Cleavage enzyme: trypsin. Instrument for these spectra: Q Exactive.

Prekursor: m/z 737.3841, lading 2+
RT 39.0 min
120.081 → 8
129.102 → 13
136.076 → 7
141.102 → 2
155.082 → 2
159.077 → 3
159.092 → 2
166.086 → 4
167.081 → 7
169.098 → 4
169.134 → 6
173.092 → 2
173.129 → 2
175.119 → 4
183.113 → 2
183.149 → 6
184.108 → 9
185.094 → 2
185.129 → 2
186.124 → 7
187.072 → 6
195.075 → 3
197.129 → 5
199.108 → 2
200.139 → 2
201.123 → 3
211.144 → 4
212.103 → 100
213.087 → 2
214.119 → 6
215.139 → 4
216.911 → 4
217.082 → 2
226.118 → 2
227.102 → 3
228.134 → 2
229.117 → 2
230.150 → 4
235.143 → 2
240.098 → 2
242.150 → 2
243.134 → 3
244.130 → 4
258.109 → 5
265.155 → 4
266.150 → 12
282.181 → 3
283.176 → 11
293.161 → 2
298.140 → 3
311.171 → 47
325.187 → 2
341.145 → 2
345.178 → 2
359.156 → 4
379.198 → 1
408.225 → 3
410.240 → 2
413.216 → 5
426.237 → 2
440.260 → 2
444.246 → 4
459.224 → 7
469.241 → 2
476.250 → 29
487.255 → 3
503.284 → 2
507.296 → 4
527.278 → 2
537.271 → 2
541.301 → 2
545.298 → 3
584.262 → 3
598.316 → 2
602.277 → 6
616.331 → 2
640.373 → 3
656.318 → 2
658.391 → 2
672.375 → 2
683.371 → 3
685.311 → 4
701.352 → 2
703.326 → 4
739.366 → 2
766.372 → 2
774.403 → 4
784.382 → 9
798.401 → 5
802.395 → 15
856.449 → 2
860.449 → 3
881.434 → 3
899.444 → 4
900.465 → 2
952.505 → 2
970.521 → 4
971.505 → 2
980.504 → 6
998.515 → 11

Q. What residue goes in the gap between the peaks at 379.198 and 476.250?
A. The gap equals 97.052 and corresponds to proline (P), which has a residue mass of 97.053.

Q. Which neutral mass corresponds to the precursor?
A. (m/z − 1.00728) × 2 = 1472.754 Da.

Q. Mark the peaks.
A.
166.086 → y1
265.155 → y2
379.198 → y3
476.250 → y4
672.375 → y6
187.072 → b2
258.109 → b3
359.156 → b4
487.255 → b5
602.277 → b6
703.326 → b7
802.395 → b8
899.444 → b9
998.515 → b10
459.224 → y4-17
240.098 → b3-18
341.145 → b4-18
469.241 → b5-18
584.262 → b6-18
685.311 → b7-18
784.382 → b8-18
881.434 → b9-18
980.504 → b10-18
159.077 → a2
774.403 → a8
970.521 → a10
311.171 → int(VPN)
345.178 → int(TKD)
408.225 → int(PVPN)
410.240 → int(VPNV)
444.246 → int(KDTV)
507.296 → int(PVPNV)
120.081 → Imm-F

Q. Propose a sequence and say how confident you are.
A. GEATKDTVPVPNVF
Confidence: confident, 99%

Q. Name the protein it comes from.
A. 60S ribosomal protein (AA0117_g3753, A0A177DWF9, Alternaria alternata), residues 13 to 26.